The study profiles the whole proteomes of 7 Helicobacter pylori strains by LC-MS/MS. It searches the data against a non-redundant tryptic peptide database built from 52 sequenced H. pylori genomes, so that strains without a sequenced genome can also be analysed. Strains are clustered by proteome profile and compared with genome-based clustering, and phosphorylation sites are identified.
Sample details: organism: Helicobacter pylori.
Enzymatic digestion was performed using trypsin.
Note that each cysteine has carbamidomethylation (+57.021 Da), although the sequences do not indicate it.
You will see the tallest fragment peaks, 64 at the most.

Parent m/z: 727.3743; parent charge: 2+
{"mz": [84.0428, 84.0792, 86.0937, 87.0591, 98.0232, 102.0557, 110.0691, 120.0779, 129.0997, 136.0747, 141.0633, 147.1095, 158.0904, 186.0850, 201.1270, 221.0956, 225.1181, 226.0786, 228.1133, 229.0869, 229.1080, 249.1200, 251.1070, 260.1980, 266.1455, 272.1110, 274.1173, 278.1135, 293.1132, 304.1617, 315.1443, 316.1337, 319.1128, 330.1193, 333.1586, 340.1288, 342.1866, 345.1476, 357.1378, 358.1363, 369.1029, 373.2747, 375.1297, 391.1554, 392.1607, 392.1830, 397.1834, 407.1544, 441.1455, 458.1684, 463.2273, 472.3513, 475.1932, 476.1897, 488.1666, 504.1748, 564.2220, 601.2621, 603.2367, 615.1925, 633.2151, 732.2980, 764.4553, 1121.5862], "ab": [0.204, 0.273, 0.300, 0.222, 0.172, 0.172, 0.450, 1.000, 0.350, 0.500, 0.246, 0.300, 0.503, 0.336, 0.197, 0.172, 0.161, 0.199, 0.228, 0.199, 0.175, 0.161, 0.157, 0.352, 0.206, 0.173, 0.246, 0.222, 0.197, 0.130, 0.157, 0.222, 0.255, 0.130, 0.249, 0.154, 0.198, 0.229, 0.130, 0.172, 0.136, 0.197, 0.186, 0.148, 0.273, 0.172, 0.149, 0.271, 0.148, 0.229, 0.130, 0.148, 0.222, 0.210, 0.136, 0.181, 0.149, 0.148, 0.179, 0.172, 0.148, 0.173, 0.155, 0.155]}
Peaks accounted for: 147.1095 y(1), 260.1980 y(2), 373.2747 y(3), 472.3513 y(4), 764.4553 y(6), 1121.5862 y(9), 186.0850 b(2), 333.1586 b(3), 129.0997 y(1)-18, 315.1443 b(3)-18, 316.1337 b(3)-17, 158.0904 a(2), 340.1288 int(ENN-18), 358.1363 int(ENN), 391.1554 int(FEN), 392.1607 int(NNY), 392.1830 int(YEV), 407.1544 int(NYE), 84.0428 immonium E-18, 84.0792 immonium K-17, 86.0937 immonium L/I, 102.0557 immonium E, 120.0779 immonium F, 136.0747 immonium Y
Candidate: NAFENNYEVLLK
ID confidence: 0.99
Mods: none | Theoretical neutral mass: 1452.7249 Da | Intensity explained: 47% | Backbone bonds with an ion: 7 of 11 | Residues whose order the peaks leave open: N1-A2, E4-N6, Y7-E8